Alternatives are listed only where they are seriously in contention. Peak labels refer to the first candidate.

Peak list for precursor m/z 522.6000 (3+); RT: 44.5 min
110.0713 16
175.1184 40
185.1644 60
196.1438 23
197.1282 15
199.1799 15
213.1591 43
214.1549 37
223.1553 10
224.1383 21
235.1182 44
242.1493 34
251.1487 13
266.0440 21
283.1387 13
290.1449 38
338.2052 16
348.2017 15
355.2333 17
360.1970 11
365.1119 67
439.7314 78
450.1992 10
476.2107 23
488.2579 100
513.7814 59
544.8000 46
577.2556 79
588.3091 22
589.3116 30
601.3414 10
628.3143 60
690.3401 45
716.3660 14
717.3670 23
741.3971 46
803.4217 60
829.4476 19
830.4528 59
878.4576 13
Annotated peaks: immonium H at 110.0713; y1 at 175.1184; b2 at 266.0440; internal LPH at 348.2017; b3 at 365.1119; y8 2+ at 439.7314; y9 2+ at 488.2579; y10 2+ at 544.8000; y11 2+ at 601.3414; y6 at 628.3143; y13-H2O 2+ at 717.3670; y7 at 741.3971; y8 at 878.4576
First choice: NC[Trioxidation]VILPHIGSATHR [probable, 90%]
Modified residues: trioxidation on C2 | Precursor mass error: +0.1 ppm | Intensity explained: 39% | Protein: Glyoxylate reductase/hydroxypyruvate reductase (GRHPR, F1MB84) | Protein's organism: Bos taurus | Order not shown by the fragments: N1-C2, G9-H13

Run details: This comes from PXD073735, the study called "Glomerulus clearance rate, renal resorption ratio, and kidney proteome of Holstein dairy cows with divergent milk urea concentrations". The sample was sourced from Bos taurus. Experimental condition: strain: German Holstein; material: kidney cortex and medulla; medium: total mixed ration, 15% crude protein. Enzyme: trypsin. Instrument = Q Exactive HF.